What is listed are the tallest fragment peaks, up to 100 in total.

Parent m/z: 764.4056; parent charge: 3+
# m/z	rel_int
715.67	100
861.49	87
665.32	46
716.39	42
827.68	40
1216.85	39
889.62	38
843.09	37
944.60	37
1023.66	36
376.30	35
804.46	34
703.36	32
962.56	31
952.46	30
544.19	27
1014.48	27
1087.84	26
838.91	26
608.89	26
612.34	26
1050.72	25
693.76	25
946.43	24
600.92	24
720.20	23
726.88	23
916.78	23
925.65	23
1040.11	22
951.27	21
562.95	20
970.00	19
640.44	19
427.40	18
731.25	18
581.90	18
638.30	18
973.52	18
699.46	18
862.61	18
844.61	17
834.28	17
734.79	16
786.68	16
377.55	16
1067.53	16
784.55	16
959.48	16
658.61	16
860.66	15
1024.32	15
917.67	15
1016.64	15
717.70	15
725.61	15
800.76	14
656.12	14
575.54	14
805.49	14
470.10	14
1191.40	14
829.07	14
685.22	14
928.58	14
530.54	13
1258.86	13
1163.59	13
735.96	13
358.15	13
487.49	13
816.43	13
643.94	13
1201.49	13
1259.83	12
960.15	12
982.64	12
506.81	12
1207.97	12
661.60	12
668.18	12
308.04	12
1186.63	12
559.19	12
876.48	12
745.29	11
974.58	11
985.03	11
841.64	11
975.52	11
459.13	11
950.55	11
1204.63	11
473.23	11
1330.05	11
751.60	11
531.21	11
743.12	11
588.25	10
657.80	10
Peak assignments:
487.49  a3
588.25  y5
608.89  b9^2+
665.32  b10^2+
699.46  b5
703.36  y6
716.39  b11^2+
804.46  y7
805.49  y7 iso1
827.68  b6
861.49  y8
862.61  y8 iso1
962.56  y9
1023.66  b17^2+
1087.84  b8
1204.63  y11
1216.85  b9
Proposed peptide: [TMT6plex]-GDLIAQFIEITGTDENVAR
Confidence: 99%
Other possibilities: none found
PTMs: a TMT 6/10/11-plex tag on the N-terminus
Formula: C97[13C]4H164N25[15N]O34
Calculated monoisotopic mass: 2290.2008 Da
Precursor mass error: -2.5 ppm
Matched intensity: 26%
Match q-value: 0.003
Protein match: GH01724p (p47, Q7K3Z3)
Neutral mass: 2290.195 Da
Stretches of unproven order: G1-A5, F7-I8, E15-V17, A18-R19

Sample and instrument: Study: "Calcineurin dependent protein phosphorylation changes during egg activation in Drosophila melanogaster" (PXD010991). The sample was prepared from Drosophila melanogaster. The study examines how the calcium-activated phosphatase calcineurin regulates protein phosphorylation and abundance during egg stimulation in Drosophila. Mature oocytes and activated unfertilized eggs from control females and from females with germline calcineurin perturbation (CanB2 knockdown or constitutively active CnA) were compared by TMT10plex-labelled global proteomics and TiO2-enriched phosphoproteomics. Sample details: material: mature oocytes and activated unfertilized eggs (mixed in TMT set); extract: global proteome (high-pH reversed-phase fractions combined); mixed conditions: control and calcineurin-perturbed germline, oocyte and activated egg. Enzyme used for proteolysis: trypsin. Source instrument: Orbitrap Fusion. Low-resolution MS/MS; allow 0.5 m/z on fragment masses.